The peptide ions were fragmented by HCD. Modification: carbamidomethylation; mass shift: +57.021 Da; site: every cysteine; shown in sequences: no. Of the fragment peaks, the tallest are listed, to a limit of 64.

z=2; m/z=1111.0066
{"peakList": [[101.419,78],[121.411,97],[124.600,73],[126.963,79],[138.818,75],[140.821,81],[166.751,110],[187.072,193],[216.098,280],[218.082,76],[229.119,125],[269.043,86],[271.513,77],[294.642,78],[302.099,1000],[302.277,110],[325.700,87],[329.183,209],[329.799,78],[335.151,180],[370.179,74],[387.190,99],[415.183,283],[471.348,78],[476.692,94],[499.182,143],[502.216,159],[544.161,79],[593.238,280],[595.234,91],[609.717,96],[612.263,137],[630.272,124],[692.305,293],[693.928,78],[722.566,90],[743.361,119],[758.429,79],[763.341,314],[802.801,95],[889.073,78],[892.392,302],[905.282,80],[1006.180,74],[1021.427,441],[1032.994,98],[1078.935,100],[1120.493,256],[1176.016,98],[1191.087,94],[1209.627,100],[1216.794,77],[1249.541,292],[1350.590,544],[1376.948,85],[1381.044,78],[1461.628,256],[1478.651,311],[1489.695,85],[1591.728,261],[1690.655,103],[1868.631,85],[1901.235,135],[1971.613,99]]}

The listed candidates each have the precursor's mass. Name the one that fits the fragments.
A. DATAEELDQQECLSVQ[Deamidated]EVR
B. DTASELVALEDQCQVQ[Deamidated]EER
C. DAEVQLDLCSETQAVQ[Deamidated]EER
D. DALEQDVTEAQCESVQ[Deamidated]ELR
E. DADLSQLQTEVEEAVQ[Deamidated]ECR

E, which is DADLSQLQTEVEEAVQ[Deamidated]ECR. Count of matched b and y ions: 1 for A, 0 for B, 2 for C, 1 for D and 17 for E.

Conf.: 0.99
Ions assigned:
- b2, 187.07
- internal SQ, 216.10
- internal DL, 229.12
- b3, 302.10
- internal LSQ, 329.18
- y2, 335.15
- a4, 387.19
- b4, 415.18
- b5, 502.22
- y4, 593.24
- b6-H2O, 612.26
- b6, 630.27
- y5, 692.31
- b7, 743.36
- y6, 763.34
- y7, 892.39
- y8, 1021.43
- y9, 1120.49
- y10, 1249.54
- y11, 1350.59
- y12-NH3, 1461.63
- y12, 1478.65
- y13, 1591.73